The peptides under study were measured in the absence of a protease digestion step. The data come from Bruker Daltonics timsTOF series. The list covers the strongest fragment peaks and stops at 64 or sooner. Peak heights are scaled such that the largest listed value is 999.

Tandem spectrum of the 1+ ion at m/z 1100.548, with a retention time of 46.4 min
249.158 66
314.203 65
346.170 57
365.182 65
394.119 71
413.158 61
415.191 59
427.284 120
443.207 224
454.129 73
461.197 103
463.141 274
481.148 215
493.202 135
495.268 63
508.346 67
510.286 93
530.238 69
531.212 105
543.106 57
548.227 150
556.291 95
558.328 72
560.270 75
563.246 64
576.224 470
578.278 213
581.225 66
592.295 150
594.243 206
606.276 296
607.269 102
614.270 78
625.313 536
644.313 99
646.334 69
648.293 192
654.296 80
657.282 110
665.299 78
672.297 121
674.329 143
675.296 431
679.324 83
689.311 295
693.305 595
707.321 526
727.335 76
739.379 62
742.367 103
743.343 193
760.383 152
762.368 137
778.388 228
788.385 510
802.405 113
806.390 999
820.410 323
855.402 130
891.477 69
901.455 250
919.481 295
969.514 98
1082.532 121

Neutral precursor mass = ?
It comes to 1099.541 Da, via (m/z − 1.00728) × 1.

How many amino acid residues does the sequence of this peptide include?
Number of residues: 9.

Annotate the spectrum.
{"495.268": "y4+", "443.207": "b4+", "606.276": "b5+", "693.305": "b6+", "806.390": "b7+", "919.481": "b8+", "675.296": "b6-H2O+", "788.385": "b7-H2O+", "901.455": "b8-H2O+", "578.278": "a5+", "778.388": "a7+", "891.477": "a8+", "1082.532": "precursor-H2O+", "314.203": "int SLL", "394.119": "int DDY", "481.148": "int DDYS", "607.269": "b5+ 13C"}

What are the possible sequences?
1. LVDDYSLLY, probable, 90%

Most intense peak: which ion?
The peak at m/z 806.390 is the ion b7+, which here means the first 7 residues (LVDDYSL), charge 1+.

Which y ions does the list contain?
y4.

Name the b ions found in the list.
b4, b5, b6, b7 and b8.